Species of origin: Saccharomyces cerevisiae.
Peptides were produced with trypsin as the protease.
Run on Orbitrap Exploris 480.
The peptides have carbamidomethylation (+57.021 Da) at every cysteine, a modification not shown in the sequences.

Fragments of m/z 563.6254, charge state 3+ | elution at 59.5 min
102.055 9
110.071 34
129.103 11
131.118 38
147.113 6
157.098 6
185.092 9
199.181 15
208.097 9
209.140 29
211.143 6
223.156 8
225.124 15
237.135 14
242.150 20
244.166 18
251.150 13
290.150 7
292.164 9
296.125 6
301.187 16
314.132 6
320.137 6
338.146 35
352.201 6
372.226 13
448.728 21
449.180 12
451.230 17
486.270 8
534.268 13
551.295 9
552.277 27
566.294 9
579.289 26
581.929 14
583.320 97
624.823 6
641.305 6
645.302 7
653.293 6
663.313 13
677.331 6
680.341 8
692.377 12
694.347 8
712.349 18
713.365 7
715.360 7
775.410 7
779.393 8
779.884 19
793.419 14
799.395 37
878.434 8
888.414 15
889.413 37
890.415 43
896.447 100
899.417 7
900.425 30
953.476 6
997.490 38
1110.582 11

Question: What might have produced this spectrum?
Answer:
- LQAQ(deam)HLTPSEPNAGPK (prob. 90%)

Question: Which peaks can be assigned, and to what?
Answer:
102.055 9 imm. E
110.071 34 imm. H
129.103 11 y1-H2O
131.118 38 none
147.113 6 y1
157.098 6 PS-CO internal
185.092 9 PS internal
199.181 15 none
208.097 9 none
209.140 29 none
211.143 6 none
223.156 8 HL-CO internal
225.124 15 b2-NH3
237.135 14 none
242.150 20 b2
244.166 18 y2
251.150 13 HL internal
290.150 7 b5^2
292.164 9 y6^2
296.125 6 PSE-H2O internal
301.187 16 y3
314.132 6 PSE internal
320.137 6 none
338.146 35 AQ(deam)H internal
352.201 6 HLT internal
372.226 13 y4
448.728 21 y9^2
449.180 12 none
451.230 17 AQ(deam)HL internal
486.270 8 y5
534.268 13 none
551.295 9 a5
552.277 27 none
566.294 9 y6-NH3
579.289 26 b5
581.929 14 none
583.320 97 y6
624.823 6 none
641.305 6 none
645.302 7 none
653.293 6 none
663.313 13 none
677.331 6 none
680.341 8 none
692.377 12 b6
694.347 8 y7-H2O
712.349 18 none
713.365 7 none
715.360 7 y14-H2O^2
775.410 7 b7-H2O
779.393 8 y15-H2O^2
779.884 19 y15-NH3^2
793.419 14 b7
799.395 37 y8
878.434 8 y9-H2O
888.414 15 none
889.413 37 none
890.415 43 none
896.447 100 y9
899.417 7 none
900.425 30 none
953.476 6 none
997.490 38 y10
1110.582 11 y11

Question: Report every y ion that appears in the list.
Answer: y1, y2, y3, y4, y5, y6, y8, y9, y10 and y11.

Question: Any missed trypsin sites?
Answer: No.

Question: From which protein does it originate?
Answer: Succinate/fumarate mitochondrial transporter (SFC1, P33303), residues 139 to 154.